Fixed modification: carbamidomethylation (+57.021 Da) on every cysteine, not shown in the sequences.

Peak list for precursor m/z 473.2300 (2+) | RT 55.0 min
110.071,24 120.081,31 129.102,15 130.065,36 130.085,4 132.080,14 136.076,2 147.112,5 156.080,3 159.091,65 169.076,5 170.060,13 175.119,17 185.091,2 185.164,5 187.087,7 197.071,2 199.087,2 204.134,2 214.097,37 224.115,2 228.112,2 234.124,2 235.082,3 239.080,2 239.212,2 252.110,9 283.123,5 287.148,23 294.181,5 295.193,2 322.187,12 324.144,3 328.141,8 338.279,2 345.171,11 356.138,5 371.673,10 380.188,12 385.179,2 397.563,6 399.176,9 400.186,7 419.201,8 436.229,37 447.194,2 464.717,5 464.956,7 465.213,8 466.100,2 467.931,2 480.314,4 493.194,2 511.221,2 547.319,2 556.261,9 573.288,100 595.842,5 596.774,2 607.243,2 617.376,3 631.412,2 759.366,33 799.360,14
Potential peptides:
1. WWHNFR, 90%
Modifications: none
Monoisotopic mass: 944.4406 Da
Precursor mass error: +5.2 ppm
Measured neutral mass: 944.445 Da
Stretches of unproven order: none
Ion assignments: H immonium = 110.071; F immonium = 120.081; W immonium = 159.091; y1 = 175.119; internal-HN-CO = 224.115; internal-HN = 252.110; y4++ = 287.148; y2 = 322.187; internal-WH = 324.144; a2 = 345.171; y5-NH3++ = 371.673; y5++ = 380.188; internal-HNF = 399.176; y3-NH3 = 419.201; y3 = 436.229; p-NH3++ = 464.717; y4-NH3 = 556.261; y4 = 573.288; b4-NH3 = 607.243; y5 = 759.366

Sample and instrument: This sample is of Homo sapiens origin. MS2 fragmentation method: HCD.